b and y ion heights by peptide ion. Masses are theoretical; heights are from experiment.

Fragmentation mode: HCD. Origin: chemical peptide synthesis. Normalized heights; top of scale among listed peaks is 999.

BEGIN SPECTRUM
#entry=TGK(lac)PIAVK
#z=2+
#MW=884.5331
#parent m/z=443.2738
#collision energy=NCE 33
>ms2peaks
147.113,212 <y1>;159.076,96 <b2>;246.181,126 <y2>;264.181,23 <y5^2>;317.218,288 <y3>
359.193,368 <b3>;364.239,58 <y6^2>;392.750,6 <y7^2>;430.302,61 <y4>;456.245,12 <b4>
527.355,999 <y5>;569.329,19 <b5>;640.366,24 <b6>;727.471,116 <y6>;739.435,4 <b7>
784.493,156 <y7>
END SPECTRUM

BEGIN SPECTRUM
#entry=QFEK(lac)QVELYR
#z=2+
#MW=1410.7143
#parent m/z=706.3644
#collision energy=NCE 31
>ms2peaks
175.119,862 <y1>;276.134,373 <b2>;338.182,671 <y2>;367.179,11 <b5^2>;405.177,666 <b3>
451.266,474 <y3>;504.280,261 <y7^2>;580.309,999 <y4>;679.377,729 <y5>;733.352,90 <b5>
807.436,868 <y6>;1007.552,549 <y7>;1074.547,51 <b8>;1136.595,461 <y8>;1283.663,117 <y9>
END SPECTRUM

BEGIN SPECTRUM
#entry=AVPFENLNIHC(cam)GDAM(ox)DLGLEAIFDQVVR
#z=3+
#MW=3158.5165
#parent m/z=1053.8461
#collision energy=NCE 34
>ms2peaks
171.113,240 <b2>;175.119,999 <y1>;268.166,259 <b3>;274.187,289 <y2>;501.314,287 <y4>
763.410,271 <y6>;876.494,331 <y7>;947.531,409 <y8>;1076.573,587 <y9>;1195.067,645 <y21^2>
1246.679,520 <y11>;1493.210,595 <b27^2>
END SPECTRUM

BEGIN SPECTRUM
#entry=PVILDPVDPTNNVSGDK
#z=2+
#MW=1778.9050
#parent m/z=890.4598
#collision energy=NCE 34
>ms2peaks
147.113,31 <y1>;197.128,999 <b2>;310.213,523 <b3>;319.161,14 <y3>;406.193,88 <y4>
423.297,97 <b4>;505.262,19 <y5>;538.324,242 <b5>;619.305,64 <y6>;621.802,36 <y12^2>
733.348,67 <y7>;834.395,23 <y8>;849.472,38 <b8>;931.448,768 <y9>;1046.475,172 <y10>
1145.543,41 <y11>;1242.596,570 <y12>;1357.623,154 <y13>;1470.707,71 <y14>;1583.791,25 <y15>
END SPECTRUM

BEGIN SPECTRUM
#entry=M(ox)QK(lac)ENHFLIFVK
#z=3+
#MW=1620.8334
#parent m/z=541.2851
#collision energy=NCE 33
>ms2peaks
147.113,999 <y1>;197.128,89 <y3^2>;246.181,466 <y2>;276.101,160 <b2>;393.250,474 <y3>
428.685,178 <b6^2>;452.276,277 <y7^2>;476.217,136 <b3>;502.219,419 <b7^2>;506.334,322 <y4>
509.298,169 <y8^2>;558.761,241 <b8^2>;573.819,272 <y9^2>;615.303,58 <b9^2>;619.418,482 <y5>
673.877,436 <y10^2>;719.303,80 <b5>;737.906,73 <y11^2>;766.486,420 <y6>;856.362,57 <b6>
903.545,68 <y7>;1116.514,147 <b8>;1229.598,84 <b9>
END SPECTRUM

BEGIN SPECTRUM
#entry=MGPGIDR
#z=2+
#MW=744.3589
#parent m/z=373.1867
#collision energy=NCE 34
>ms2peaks
175.119,373 <y1>;189.069,68 <b2>;279.156,410 <y5^2>;286.122,16 <b3>;290.146,91 <y2>
307.666,15 <y6^2>;343.143,4 <b4>;403.230,121 <y3>;460.251,999 <y4>;557.304,296 <y5>
614.326,580 <y6>
END SPECTRUM

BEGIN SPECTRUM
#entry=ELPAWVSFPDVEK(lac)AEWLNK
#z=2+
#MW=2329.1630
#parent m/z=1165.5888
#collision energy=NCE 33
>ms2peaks
147.113,88 <y1>;243.134,241 <b2>;261.156,369 <y2>;340.187,169 <b3>;374.240,195 <y3>
411.224,202 <b4>;560.319,491 <y4>;597.303,174 <b5>;689.362,308 <y5>;696.372,144 <b6>
700.856,35 <y11^2>;760.399,369 <y6>;783.404,55 <b7>;930.472,42 <b8>;960.515,248 <y7>
1089.557,166 <y8>;1142.552,30 <b10>;1188.626,195 <y9>;1303.653,73 <y10>;1400.706,999 <y11>
1547.774,180 <y12>;1634.806,533 <y13>;1733.875,179 <y14>;1919.954,26 <y15>
END SPECTRUM

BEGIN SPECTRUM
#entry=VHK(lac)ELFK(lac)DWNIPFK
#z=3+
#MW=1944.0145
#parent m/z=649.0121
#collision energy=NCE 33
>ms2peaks
147.113,307 <y1>;237.135,209 <b2>;294.181,523 <y2>;391.234,999 <y3>;437.251,260 <b3>
504.318,65 <y4>;566.293,322 <b4>;679.377,279 <b5>;804.440,90 <y6>;826.428,244 <b12^2>
826.446,244 <b6>;919.467,324 <y7>;1026.562,81 <b7>;1141.589,137 <b8>
END SPECTRUM

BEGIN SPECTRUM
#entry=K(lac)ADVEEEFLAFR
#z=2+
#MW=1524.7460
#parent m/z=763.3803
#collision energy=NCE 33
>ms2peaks
175.119,255 <y1>;272.160,311 <b2>;322.187,102 <y2>;387.187,752 <b3>;393.224,225 <y3>
486.256,61 <b4>;506.309,120 <y4>;567.272,29 <b9^2>;653.377,243 <y5>;782.420,239 <y6>
911.462,483 <y7>;1040.505,736 <y8>;1139.573,416 <y9>;1254.600,999 <y10>;1325.637,406 <y11>
END SPECTRUM

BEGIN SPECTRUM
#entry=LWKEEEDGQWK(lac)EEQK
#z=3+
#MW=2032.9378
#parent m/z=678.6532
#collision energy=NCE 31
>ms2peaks
138.089,13 <y2^2>;147.113,600 <y1>;275.171,240 <y2>;300.171,288 <b2>;343.679,16 <b5^2>
367.190,177 <y5^2>;404.214,432 <y3>;428.266,84 <b3>;460.230,377 <y6^2>;465.714,33 <b7^2>
524.259,6 <y7^2>;533.257,746 <y4>;557.308,50 <b4>;610.283,26 <y9^2>;651.293,46 <b10^2>
686.351,95 <b5>;733.373,999 <y5>;751.352,43 <b11^2>;815.393,66 <b6>;867.894,132 <y13^2>
880.394,4 <b13^2>;919.452,703 <y6>;930.420,107 <b7>;960.934,76 <y14^2>;987.442,40 <b8>
1047.510,46 <y7>;1104.532,77 <y8>;1115.500,152 <b9>;1219.559,28 <y9>;1301.580,76 <b10>
1348.602,4 <y10>;1501.696,10 <b11>
END SPECTRUM

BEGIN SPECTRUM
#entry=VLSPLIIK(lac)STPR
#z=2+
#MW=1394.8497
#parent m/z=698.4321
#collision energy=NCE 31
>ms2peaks
175.119,276 <y1>;213.160,781 <b2>;300.192,289 <b3>;373.219,133 <y3>;387.229,118 <y6^2>
397.245,62 <b4>;443.771,21 <y7^2>;460.251,370 <y4>;500.313,58 <y8^2>;510.329,45 <b5>
548.840,421 <y9^2>;592.356,160 <y10^2>;611.376,4 <b11^2>;623.413,19 <b6>;660.367,439 <y5>
736.497,3 <b7>;773.452,999 <y6>;886.536,602 <y7>;999.620,238 <y8>;1096.672,468 <y9>
1183.704,522 <y10>;1296.789,11 <y11>
END SPECTRUM